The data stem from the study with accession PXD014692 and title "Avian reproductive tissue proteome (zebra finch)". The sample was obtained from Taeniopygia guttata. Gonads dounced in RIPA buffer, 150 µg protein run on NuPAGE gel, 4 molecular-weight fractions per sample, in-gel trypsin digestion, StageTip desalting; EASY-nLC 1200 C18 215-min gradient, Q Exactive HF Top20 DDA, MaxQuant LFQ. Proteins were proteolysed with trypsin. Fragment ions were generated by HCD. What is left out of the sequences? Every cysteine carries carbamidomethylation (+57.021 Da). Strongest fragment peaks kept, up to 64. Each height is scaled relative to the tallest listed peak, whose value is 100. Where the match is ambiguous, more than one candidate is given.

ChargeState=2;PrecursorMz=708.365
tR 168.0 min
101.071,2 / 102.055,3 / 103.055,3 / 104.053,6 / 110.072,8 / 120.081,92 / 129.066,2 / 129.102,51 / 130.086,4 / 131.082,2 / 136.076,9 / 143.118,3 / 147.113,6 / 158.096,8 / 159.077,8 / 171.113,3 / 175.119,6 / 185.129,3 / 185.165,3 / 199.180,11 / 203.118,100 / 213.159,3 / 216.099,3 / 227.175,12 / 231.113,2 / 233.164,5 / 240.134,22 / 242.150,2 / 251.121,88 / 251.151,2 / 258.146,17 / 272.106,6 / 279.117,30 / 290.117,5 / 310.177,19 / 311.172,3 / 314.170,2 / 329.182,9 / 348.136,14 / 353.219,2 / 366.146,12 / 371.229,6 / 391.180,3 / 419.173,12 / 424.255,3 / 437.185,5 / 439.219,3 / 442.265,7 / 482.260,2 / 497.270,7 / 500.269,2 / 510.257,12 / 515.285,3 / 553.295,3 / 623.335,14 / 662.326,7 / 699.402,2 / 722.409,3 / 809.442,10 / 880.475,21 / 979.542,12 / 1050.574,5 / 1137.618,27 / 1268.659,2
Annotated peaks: y(2)+ at 310.177; y(3)+ at 439.219; y(4)+ at 510.257; y(5)+ at 623.335; y(6)+ at 722.409; y(7)+ at 809.442; y(8)+ at 880.475; y(9)+ at 979.542; y(11)+ at 1137.618; y(12)+ at 1268.659; b(2)+ at 279.117; b(3)+ at 366.146; b(4)+ at 437.185; b(3)-H2O+ at 348.136; b(4)-H2O+ at 419.173; a(2)+ at 251.121; SA-CO internal at 131.082; AV-CO internal at 143.118; SA internal at 159.077; AV internal at 171.113; LA internal at 185.129; VL-CO internal at 185.165; VL internal at 213.159; EK-H2O internal at 240.134; AVA internal at 242.150; EK internal at 258.146; MSA-H2O internal at 272.106; MSA internal at 290.117; AEK-H2O internal at 311.172; LAE internal at 314.170; AEK internal at 329.182; ASVL internal at 371.229; LAEK internal at 442.265; immonium E at 102.055; immonium M at 104.053; immonium F at 120.081; immonium Y at 136.076
Ranked matches:
1. FMSAVASVLAEKY (very strong, 99%)
Intensity explained: 65%; Protein match: Hemoglobin alpha, subunit D (HBAD, B5FXM1); Precursor neutral mass: 1414.715 Da; Termini: one end was not made by the enzyme; Stretches of unproven order: K12-Y13